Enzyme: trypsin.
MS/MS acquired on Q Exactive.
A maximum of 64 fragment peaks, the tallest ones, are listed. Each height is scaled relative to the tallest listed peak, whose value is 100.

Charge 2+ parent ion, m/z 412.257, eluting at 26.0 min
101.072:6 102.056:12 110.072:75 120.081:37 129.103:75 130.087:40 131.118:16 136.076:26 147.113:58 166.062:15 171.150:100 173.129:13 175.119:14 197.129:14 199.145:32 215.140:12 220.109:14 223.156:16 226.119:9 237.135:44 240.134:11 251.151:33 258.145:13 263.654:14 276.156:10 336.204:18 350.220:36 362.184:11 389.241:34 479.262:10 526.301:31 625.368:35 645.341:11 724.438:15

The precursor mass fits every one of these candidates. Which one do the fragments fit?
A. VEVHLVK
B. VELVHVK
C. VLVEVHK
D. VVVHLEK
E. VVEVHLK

The answer is D, VVVHLEK. Tally of matched b and y ions: 2 for A, 2 for B, 2 for C, 8 for D and 4 for E.

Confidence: 99%
Annotated peaks: 102.056 -> imm. E | 110.072 -> imm. H | 129.103 -> y1-H2O | 130.087 -> y1-NH3 | 147.113 -> y1 | 171.150 -> a2 | 199.145 -> b2 | 223.156 -> int HL-CO | 237.135 -> int VH | 251.151 -> int HL | 258.145 -> y2-H2O | 263.654 -> y4^2 | 276.156 -> y2 | 336.204 -> int VVH | 350.220 -> int VHL | 389.241 -> y3 | 479.262 -> int VHLE | 526.301 -> y4 | 625.368 -> y5 | 724.438 -> y6